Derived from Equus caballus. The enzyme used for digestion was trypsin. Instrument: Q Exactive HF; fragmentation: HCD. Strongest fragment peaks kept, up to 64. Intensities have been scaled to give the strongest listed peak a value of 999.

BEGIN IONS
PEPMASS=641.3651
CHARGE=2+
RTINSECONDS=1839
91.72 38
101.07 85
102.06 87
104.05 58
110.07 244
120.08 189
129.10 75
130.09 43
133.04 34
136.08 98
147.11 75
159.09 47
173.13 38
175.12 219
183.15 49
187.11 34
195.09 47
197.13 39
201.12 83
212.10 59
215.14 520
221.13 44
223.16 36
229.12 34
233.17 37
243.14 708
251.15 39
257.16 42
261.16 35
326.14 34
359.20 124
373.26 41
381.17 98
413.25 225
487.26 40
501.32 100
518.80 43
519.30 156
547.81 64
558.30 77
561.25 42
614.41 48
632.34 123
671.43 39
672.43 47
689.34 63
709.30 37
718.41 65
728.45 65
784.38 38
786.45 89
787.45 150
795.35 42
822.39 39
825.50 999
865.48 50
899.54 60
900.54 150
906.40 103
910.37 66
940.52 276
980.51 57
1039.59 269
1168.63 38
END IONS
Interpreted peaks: 101.07 imm(Q), 102.06 imm(E), 175.12 y1, 201.12 internal EV-28, 212.10 internal PN, 215.14 a2, 229.12 internal EV, 243.14 b2, 257.16 y2-17, 373.26 y3, 413.25 y7(2+), 501.32 y4, 728.45 y6, 825.50 y7, 940.52 y8, 1039.59 y9, 1168.63 y10
ID: LEVDPNIQVVR (near certain)
Formula: C56H96N16O18
Calculated mass: 1280.7089 Da
Precursor mass error: +5.3 ppm
Intensity explained: 54%